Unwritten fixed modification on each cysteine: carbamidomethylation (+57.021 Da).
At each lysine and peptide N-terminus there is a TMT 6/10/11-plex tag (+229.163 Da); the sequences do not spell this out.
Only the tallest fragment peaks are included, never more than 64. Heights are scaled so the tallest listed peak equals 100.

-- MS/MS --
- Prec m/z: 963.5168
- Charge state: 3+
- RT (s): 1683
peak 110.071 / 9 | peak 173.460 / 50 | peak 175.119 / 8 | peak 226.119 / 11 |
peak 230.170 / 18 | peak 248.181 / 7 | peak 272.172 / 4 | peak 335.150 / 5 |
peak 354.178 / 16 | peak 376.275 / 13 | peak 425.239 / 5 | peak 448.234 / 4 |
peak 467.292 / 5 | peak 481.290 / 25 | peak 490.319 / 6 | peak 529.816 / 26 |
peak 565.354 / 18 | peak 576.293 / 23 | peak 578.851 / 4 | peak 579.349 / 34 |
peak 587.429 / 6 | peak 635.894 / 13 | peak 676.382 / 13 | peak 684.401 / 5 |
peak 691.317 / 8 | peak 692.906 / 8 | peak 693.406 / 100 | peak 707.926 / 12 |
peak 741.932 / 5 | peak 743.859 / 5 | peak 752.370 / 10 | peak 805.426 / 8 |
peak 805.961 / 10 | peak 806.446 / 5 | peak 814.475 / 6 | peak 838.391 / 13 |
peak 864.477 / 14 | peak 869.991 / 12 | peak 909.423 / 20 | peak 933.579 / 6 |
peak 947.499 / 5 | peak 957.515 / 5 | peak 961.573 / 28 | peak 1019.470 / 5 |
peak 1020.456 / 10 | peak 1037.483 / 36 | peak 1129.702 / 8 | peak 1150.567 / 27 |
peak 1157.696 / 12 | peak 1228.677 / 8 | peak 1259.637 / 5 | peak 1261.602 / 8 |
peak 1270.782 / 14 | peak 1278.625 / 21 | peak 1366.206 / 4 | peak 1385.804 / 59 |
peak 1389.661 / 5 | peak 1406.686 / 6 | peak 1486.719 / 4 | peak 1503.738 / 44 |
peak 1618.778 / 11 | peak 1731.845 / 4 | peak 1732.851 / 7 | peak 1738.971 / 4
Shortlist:
- KGTSEPVLDPQQIQAFDQLCR: 99%
Modifications: only the fixed ones | Theoretical neutral mass: 2887.5268 Da | Error: +0.6 ppm | Explained intensity: 78% | Backbone bonds with an ion: 17 of 20 | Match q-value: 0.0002 | Precursor neutral mass: 2887.529 Da | Order taken from the database: G2-E5
Labelled peaks:
* 175.119 = y1+ +R
* 335.150 = y2+ +C
* 448.234 = y3+ +L
* 576.293 = y4+ +Q
* 691.317 = y5+ +D
* 838.391 = y6+ +F
* 909.423 = y7+ +A
* 1037.483 = y8+ +Q
* 1150.567 = y9+ +I
* 1278.625 = y10+ +Q
* 1406.686 = y11+ +Q
* 1503.738 = y12+ +P
* 752.370 = y12++
* 1618.778 = y13+ +D
* 1731.845 = y14+ +L
* 587.429 = b1+ +K
* 961.573 = b5+
* 481.290 = b5++
* 529.816 = b6++ +P
* 1157.696 = b7+ +V
* 579.349 = b7++
* 1270.782 = b8+ +L
* 635.894 = b8++
* 1385.804 = b9+ +D
* 693.406 = b9++
* 741.932 = b10++ +P
* 805.961 = b11++ +Q
* 1738.971 = b12+ +Q
* 869.991 = b12++
* 1019.470 = y8-H2O+
* 1020.456 = y8-NH3+
* 1261.602 = y10-NH3+
* 1389.661 = y11-NH3+
* 1486.719 = y12-NH3+
* 743.859 = y12-NH3++
* 684.401 = b9-H2O++
* 933.579 = a5+
* 1129.702 = a7+
* 957.515 = parent-H2O+++
* 226.119 = int(PQ)
* 354.178 = int(PQQ)
* 425.239 = int(PVLD)
* 230.170 = cleaved tag
* 1732.851 = y14+ isotope

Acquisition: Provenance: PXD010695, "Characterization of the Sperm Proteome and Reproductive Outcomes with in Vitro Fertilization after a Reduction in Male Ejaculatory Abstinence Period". The origin of the sample is Homo sapiens. Conditions of this sample: material: sperm from semen; clinical group: normal. Proteins were digested with trypsin. How were the spectra acquired? On Orbitrap Fusion, using HCD.